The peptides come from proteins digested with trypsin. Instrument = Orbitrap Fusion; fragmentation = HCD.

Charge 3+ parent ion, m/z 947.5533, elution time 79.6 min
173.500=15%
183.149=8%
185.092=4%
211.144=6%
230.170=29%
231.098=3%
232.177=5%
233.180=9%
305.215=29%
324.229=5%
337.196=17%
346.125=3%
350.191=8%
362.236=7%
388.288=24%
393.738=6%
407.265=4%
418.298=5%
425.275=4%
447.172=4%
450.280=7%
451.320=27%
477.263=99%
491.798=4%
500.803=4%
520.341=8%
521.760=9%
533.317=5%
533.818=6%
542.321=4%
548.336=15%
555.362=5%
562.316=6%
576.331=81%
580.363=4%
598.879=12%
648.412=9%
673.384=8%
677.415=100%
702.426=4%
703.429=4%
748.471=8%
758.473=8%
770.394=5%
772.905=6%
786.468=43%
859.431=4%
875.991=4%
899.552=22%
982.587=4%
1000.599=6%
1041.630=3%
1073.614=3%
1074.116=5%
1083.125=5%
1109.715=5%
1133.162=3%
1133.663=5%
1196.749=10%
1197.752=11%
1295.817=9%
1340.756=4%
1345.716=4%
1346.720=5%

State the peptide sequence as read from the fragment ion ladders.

The precursor at m/z 947.5533 with charge 3+ has a neutral mass of 2839.638 Da.

Stepping through the y ions from the C-terminus, beginning from water plus a proton (19.018):
y1 451.320: +432.302 = K(+304.21)
y2 580.363: +129.043 = E
y3 677.415: +97.052 = P
y4 1109.715: +432.300 = K(+304.21)
y5 1196.749: +87.034 = S
y6 1295.817: +99.068 = V
Going from the last y ion to the whole peptide (MH+): 1544.83 = unidentified residues

The b series is read from the N-terminus and starts from a proton (1.007):
b1 362.236: +361.229 = G with the terminal +304.21
b2 477.263: +115.027 = D
b3 576.331: +99.068 = V
b4 673.384: +97.053 = P
b5 786.468: +113.084 = L/I
b6 899.552: +113.084 = L/I
b7 1000.599: +101.047 = T
b 1345.716: +345.117 = unidentified residues

Between the cleavages of b 1345.716 and y 1295.817, by the precursor mass: 200.12 = a gap consistent with L/I + S, or T + V

The steps fix [+304.2071]-GDVPLLT[345.117 Da][200.12 Da]VSK[+304.2071]PEK[+304.2071], where a mass stands for residues that they leave open. Leu and Ile weigh the same, so both are written L.

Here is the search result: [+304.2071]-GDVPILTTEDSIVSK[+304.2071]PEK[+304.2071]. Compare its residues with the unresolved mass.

- TED: calculated 345.117, observed 345.117
- SI: calculated 200.116, observed 200.12
The peptide's calculated mass is 2839.636 Da.

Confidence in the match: 0.99
Explained peaks: 677.415 y3, 477.263 b2, 576.331 b3, 786.468 b5, 305.215 whole tag, 451.320 y1, 899.552 b6, 548.336 a3, 598.879 y5++, 1197.752 y5 iso1, 1196.749 y5, 648.412 y6++, 1295.817 y6, 673.384 b4, 758.473 a5, 183.149 int(PI-CO), 520.341 int(SK[+304.2071]), 748.471 y8++, 362.236 b1, 211.144 int(PI), 1000.599 b7, 1109.715 y4, 324.229 int(PIL), 1346.720 b10 iso1, 1133.663 y15++ iso1, 1074.116 b15-NH3++, 555.362 y4++, 1345.716 b10, 982.587 b7-H2O, 580.363 y2, 447.172 int(TTED), 425.275 int(PILT), 346.125 int(TED), 231.098 int(TE), 1073.614 b15-H2O++, 1133.162 y15++